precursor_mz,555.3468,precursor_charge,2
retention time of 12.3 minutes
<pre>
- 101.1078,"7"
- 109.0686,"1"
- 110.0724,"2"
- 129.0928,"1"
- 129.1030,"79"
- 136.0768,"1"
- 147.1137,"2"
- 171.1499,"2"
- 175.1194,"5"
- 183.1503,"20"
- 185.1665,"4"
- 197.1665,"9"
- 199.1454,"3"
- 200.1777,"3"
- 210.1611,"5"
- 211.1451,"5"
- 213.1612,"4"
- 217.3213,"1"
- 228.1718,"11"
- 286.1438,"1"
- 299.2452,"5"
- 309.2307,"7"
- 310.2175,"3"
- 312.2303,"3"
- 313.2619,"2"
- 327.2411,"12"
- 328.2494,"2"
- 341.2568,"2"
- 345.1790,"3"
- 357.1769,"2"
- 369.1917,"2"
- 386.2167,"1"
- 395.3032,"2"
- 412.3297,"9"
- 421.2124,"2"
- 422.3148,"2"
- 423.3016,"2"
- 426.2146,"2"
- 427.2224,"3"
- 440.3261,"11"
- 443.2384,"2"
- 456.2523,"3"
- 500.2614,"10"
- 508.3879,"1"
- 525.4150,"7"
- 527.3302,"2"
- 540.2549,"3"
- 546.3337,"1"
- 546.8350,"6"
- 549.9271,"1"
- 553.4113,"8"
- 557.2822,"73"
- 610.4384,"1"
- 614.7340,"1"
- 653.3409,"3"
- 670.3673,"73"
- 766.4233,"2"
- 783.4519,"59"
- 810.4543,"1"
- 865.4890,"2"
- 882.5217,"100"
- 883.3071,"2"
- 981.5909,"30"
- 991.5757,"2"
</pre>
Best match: KVVILGGGPNR [near certain]
Molecular formula: C49H88N16O13
Cleavages seen: 9 of 10
From protein: Carbamoyl phosphate synthase large chain (carB, A0A4P6HKI8)
Location: 565-575
Annotated peaks: 101.1078 = a1 | 171.1499 = int(VV-CO) | 175.1194 = y1 | 185.1665 = int(VI-CO) | 199.1454 = int(VV) | 200.1777 = a2 | 210.1611 = b2-H2O | 211.1451 = b2-NH3 | 213.1612 = int(VI) | 228.1718 = b2 | 299.2452 = a3 | 309.2307 = b3-H2O | 310.2175 = b3-NH3 | 312.2303 = int(VVI) | 327.2411 = b3 | 369.1917 = y3-NH3 | 386.2167 = y3 | 412.3297 = a4 | 422.3148 = b4-H2O | 423.3016 = b4-NH3 | 426.2146 = y4-NH3 | 440.3261 = b4 | 443.2384 = y4 | 500.2614 = y5 | 525.4150 = a5 | 540.2549 = y6-NH3 | 546.8350 = parent-NH3²⁺ | 553.4113 = b5 | 557.2822 = y6 | 610.4384 = b6 | 653.3409 = y7-NH3 | 670.3673 = y7 | 766.4233 = y8-NH3 | 783.4519 = y8 | 865.4890 = y9-NH3 | 882.5217 = y9 | 981.5909 = y10

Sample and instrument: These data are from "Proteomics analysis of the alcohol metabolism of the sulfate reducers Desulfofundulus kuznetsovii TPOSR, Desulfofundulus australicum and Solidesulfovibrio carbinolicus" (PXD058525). Experimental condition: material: cells; genotype: wild type; treatment: electron donor: ethanol; dose: 20 mM; medium: sulfate basal medium with cobalt and vitamin B12; time: mid-exponential phase. Proteolysis: trypsin. Which instrument and fragmentation? Orbitrap Exploris 480 and HCD.